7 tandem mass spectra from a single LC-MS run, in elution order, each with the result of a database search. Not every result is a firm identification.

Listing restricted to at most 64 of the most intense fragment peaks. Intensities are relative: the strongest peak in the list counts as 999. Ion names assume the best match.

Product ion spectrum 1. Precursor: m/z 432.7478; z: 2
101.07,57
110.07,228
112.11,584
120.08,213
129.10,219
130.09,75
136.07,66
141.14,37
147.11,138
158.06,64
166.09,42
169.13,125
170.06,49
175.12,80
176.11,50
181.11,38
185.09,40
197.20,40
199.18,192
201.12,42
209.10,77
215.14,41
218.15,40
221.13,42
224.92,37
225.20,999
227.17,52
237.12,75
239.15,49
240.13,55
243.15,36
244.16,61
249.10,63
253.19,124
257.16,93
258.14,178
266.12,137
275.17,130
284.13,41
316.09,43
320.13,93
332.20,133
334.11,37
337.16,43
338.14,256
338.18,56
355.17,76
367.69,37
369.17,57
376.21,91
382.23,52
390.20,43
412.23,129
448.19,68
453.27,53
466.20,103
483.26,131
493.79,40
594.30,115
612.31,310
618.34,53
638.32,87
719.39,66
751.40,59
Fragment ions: nothing assigned
Peptide: not identified

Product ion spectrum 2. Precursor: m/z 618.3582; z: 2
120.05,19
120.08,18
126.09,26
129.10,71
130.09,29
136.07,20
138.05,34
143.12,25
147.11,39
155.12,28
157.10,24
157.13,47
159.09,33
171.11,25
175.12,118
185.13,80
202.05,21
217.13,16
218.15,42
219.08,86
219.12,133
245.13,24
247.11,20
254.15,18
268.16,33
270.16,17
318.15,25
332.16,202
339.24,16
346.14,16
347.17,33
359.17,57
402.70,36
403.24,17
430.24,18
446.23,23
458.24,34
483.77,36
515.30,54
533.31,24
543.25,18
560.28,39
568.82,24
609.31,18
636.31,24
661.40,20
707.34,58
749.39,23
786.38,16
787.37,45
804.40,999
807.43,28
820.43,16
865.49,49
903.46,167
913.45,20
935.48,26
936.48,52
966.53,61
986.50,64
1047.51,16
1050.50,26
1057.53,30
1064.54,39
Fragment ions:
147.11 y1+ +K
218.15 y2+ +A
533.31 y4+ +W(ox)I
661.40 y5+ +K
865.49 y7+ +GF
966.53 y8+ +T
483.77 y8++
568.82 y10++ +GL
157.10 b2+ +VG
130.09 y1-NH3+
515.30 y4-H2O+
129.10 a2+
120.08 imm(F)
159.09 imm(W)
Peptide: VGLTGFKW(ox)IAK
Certainty: 40%
Lower-ranked matches: other, 60%

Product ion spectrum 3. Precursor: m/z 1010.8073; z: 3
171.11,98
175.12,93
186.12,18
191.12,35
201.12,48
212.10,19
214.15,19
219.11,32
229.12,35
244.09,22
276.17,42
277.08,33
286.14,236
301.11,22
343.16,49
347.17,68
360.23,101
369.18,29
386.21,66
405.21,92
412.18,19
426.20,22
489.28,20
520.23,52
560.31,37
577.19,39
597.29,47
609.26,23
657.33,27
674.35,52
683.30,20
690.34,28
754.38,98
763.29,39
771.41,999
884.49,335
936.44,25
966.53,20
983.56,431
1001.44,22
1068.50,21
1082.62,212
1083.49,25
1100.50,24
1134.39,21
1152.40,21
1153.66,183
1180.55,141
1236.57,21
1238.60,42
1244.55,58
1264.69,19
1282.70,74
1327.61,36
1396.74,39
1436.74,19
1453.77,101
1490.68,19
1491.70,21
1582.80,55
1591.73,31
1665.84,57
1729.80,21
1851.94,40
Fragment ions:
175.12 y1+ +R
276.17 y2+ +T
405.21 y3+ +E
520.23 y4+ +N(deam)
690.34 y6+ +GI
1244.55 y10+
219.11 b2+ +FA
347.17 b3+ +Q
1068.50 b9+
1238.60 b11+ +VA
936.44 y8-CH4SO+
1180.55 y10-CH4SO+
1490.68 y12-CH4SO+
1591.73 y13-CH4SO+
191.12 a2+
Peptide: FAQLVQDHEVAHTYFPFYM(ox)GIN(deam)ETR
Certainty: 70%
Lower-ranked matches: other, 30%

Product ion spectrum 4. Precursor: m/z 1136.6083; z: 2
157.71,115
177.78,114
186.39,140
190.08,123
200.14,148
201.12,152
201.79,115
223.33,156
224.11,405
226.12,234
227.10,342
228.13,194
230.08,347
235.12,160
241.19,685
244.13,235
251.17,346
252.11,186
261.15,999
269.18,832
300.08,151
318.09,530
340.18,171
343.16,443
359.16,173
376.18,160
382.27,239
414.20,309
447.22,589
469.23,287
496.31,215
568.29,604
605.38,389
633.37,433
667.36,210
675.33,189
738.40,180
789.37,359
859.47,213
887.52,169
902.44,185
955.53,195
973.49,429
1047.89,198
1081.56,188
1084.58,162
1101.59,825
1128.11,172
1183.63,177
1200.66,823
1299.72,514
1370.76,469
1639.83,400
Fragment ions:
261.15 y2+ +NK
376.18 y3+ +D
447.22 y4+ +A
675.33 y6+ +DI
789.37 y7+ +N
902.44 y8+ +I
973.49 y9+ +A
1639.83 y15+
269.18 b2+ +(ac)-LL
382.27 b3+ +I
496.31 b4+ +N
633.37 b5+ +H
859.47 b7+ +PE
1101.59 b9+ +IE
1200.66 b10+ +V
1299.72 b11+ +V
1370.76 b12+ +A
244.13 y2-NH3+
359.16 y3-NH3+
251.17 b2-H2O+
955.53 b8-NH3+
1183.63 b10-NH3+
241.19 a2+
605.38 a5+
1128.11 parent-NH3++
200.14 int. IN-CO
224.11 int. NH-CO
227.10 int. PE
228.13 int. IN
230.08 int. ND
235.12 int. HP
252.11 int. NH
340.18 int. PEI
343.16 int. IND
414.20 int. AIND
469.23 int. PEIE
568.29 int. PEIEV
667.36 int. PEIEVV
Peptide: (ac)-LLINHPEIEVVAINDIADNK
Certainty: 80%
Lower-ranked matches: other, 20%

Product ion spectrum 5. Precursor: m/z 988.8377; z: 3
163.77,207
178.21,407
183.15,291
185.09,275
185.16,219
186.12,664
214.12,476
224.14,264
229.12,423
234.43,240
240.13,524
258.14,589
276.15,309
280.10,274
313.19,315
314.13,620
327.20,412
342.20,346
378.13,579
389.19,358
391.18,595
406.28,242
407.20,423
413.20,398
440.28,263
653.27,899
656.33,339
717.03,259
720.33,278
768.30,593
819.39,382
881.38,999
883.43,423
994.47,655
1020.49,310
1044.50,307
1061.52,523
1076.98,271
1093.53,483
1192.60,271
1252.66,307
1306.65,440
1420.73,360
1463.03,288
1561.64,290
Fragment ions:
276.15 y2+ +EK
391.18 y3+ +D
653.27 y5+ +FD
768.30 y6+ +D
881.38 y7+ +L
994.47 y8+ +I
1093.53 y9+ +V
1192.60 y10+ +V
1306.65 y11+ +N
407.20 b3+ +(ac)-INH
720.33 b6+ +PSE
819.39 b7+ +V
1061.52 b9+ +LE
258.14 y2-H2O+
389.19 b3-H2O+
1044.50 b9-NH3+
185.09 int. PS
186.12 int. NV-CO
214.12 int. NV
229.12 int. EV
313.19 int. NVV
314.13 int. PSE
327.20 int. LNV
342.20 int. EVL
378.13 int. DFD
413.20 int. PSEV
Peptide: (ac)-INHPSEVLELDQKLNVVILDFDDEK
Certainty: 80%
Lower-ranked matches: other, 20%

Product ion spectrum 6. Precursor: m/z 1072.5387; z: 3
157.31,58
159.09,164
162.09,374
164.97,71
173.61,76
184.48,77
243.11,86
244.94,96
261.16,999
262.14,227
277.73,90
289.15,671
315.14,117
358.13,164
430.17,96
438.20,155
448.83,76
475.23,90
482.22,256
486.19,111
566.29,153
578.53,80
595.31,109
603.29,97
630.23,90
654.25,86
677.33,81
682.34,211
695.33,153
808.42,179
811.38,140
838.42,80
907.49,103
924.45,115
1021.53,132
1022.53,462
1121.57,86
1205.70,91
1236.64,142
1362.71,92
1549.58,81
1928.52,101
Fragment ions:
262.14 y2+ +DK
482.22 y4+ +GY
595.31 y5+ +L
682.34 y6+ +S
811.38 y7+ +E
924.45 y8+ +I
1236.64 y11+ +VNV
1022.53 y18++
289.15 b2+ +(+26)-VY
475.23 b3+ +W
603.29 b4+ +Q
261.16 a2+
243.11 int. GGQ
315.14 int. WQ
358.13 int. QDGG
430.17 int. WQD
438.20 int. PPQD
566.29 int. PPQDK
695.33 int. PPQDKE
159.09 imm(W)
Peptide: (+26)-VYWQDGGQIVPPQDKEIVNVIESLGYDK
Certainty: 40%
Lower-ranked matches: other, 60%

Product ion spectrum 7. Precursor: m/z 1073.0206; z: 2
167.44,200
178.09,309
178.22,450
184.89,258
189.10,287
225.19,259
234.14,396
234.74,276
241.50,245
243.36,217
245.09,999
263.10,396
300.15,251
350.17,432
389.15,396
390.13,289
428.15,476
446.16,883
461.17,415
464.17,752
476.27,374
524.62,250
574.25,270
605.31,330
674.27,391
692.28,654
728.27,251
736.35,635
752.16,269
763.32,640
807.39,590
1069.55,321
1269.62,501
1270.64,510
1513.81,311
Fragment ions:
234.14 y2+ +SK
476.27 y4+ +EI
605.31 y5+ +E
736.35 y6+ +M
807.39 y7+ +A
1269.62 y11+
263.10 b2+ +(ac)-YG
464.17 b5+ +GSG
692.28 b7+ +LD
763.32 b8+ +A
245.09 b2-H2O+
389.15 b4-H2O+
446.16 b5-H2O+
674.27 b7-H2O+
178.09 a1+
300.15 int. LDA
350.17 int. SYV
390.13 int. MEE
461.17 int. AMEE
1270.64 y11+ M+1
Peptide: (ac)-YGGSGLDAISYVIAMEEISK
Certainty: 90%

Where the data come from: The sample material stems from Flavobacterium johnsoniae UW101. Conditions of this sample: strain: UW101; material: soluble fraction; extract: SDS-PAGE gel bands, trypsin digest. Enzyme: trypsin. The data come from Orbitrap Fusion Lumos.